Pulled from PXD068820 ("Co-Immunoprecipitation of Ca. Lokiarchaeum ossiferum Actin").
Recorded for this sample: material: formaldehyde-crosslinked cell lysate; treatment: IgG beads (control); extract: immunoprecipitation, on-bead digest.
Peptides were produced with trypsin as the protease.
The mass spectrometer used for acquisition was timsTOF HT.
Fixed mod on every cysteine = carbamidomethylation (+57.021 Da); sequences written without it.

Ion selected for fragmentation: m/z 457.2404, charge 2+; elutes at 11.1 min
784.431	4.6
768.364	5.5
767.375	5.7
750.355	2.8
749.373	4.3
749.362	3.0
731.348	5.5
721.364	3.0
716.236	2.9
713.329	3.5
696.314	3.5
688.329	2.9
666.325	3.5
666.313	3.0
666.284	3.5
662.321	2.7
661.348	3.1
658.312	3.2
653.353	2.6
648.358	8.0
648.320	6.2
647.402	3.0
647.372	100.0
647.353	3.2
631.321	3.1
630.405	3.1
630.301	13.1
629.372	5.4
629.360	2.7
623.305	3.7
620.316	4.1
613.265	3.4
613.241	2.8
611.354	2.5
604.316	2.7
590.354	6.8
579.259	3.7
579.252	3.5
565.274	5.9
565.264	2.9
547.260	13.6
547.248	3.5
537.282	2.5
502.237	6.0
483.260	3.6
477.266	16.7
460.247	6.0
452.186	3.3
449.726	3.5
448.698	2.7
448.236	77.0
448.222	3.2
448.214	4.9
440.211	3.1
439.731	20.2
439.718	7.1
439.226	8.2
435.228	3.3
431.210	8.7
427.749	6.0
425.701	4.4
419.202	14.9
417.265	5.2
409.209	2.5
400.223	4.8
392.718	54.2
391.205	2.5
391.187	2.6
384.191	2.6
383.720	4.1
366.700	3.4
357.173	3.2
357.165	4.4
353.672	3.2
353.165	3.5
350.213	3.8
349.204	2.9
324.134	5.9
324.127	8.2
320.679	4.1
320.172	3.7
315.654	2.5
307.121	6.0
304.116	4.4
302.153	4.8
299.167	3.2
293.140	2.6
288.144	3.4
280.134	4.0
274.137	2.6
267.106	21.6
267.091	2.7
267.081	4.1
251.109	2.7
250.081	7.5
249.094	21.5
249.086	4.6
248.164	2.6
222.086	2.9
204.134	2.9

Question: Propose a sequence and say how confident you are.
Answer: EHGLQTTK [near certain, 99%]

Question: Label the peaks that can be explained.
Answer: 248.16: y2, 249.09: b2-H2O, 267.11: b2, 274.14: b5-H2O 2+, 324.13: b3, 349.20: y3, 383.72: y7-H2O 2+, 384.19: b7 2+, 392.72: y7 2+, 419.20: b4-H2O, 448.24: precursor-H2O 2+, 460.25: y4-NH3, 477.27: y4, 547.26: b5-H2O, 565.27: b5, 590.35: y5, 629.36: y6-H2O, 647.37: y6, 648.32: b6-H2O, 666.33: b6, 749.36: b7-H2O, 750.36: b7-NH3, 767.38: b7, 784.43: y7

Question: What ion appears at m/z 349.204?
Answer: That's y3 at m/z 349.204, in other words the last 3 residues (TTK), charge 1+.